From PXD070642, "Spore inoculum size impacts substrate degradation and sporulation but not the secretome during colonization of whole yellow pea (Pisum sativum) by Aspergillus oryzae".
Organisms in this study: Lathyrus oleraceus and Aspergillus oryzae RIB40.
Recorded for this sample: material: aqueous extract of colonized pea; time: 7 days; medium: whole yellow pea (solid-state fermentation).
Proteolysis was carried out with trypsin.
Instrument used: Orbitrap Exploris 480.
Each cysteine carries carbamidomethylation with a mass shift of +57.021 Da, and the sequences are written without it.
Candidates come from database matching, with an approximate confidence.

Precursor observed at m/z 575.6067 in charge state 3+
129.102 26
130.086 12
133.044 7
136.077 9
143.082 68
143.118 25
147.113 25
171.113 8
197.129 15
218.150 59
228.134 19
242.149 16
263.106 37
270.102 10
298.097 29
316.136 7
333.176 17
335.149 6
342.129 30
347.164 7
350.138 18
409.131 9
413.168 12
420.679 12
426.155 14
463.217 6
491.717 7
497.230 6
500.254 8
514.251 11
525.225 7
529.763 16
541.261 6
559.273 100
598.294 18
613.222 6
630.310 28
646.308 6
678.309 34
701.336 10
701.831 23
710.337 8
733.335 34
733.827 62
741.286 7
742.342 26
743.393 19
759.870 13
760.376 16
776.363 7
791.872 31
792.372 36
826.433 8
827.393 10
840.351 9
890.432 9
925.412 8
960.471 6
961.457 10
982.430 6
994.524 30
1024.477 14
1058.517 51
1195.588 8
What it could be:
  AAVQCHPAM[Oxidation]LAPEDAK: almost certain, 99%
Molecular formula: C72H117N21O24S2; Error: -2.3 ppm; Share of listed intensity explained: 81%; Protein match: DNA, SC009 (AO090009000495, Q2UU20); Location: 163-178; Precursor neutral mass: 1723.798 Da
Fragment matches:
- 129.102: y1-H2O
- 130.086: y1-NH3
- 133.044: imm. C(cam)
- 143.082: b2
- 143.118: int. AV-CO
- 147.113: y1
- 171.113: int. AV
- 218.150: y2
- 228.134: int. VQ
- 242.149: b3
- 270.102: int. CH-CO
- 298.097: int. CH
- 316.136: int. PAM[Oxidation]
- 333.176: y3
- 342.129: int. PED
- 413.168: int. APED
- 426.155: int. QCH
- 491.717: b9++
- 500.254: int. PAM[Oxidation]LA
- 525.225: int. VQCH
- 529.763: y10++
- 541.261: y5-H2O
- 559.273: y5
- 598.294: y11++
- 630.310: y6
- 646.308: y12-CH4SO++
- 678.309: y12++
- 710.337: y13-CH4SO++
- 733.335: y13-H2O++
- 733.827: y13-NH3++
- 742.342: y13++
- 743.393: y7
- 759.870: y14-CH4SO++
- 760.376: y14-CH4SO++ M+1
- 791.872: y14++
- 792.372: y14++ M+1
- 826.433: y8-CH4SO
- 827.393: y15++
- 890.432: y8
- 961.457: y9
- 982.430: b9
- 994.524: y10-CH4SO
- 1058.517: y10
- 1195.588: y11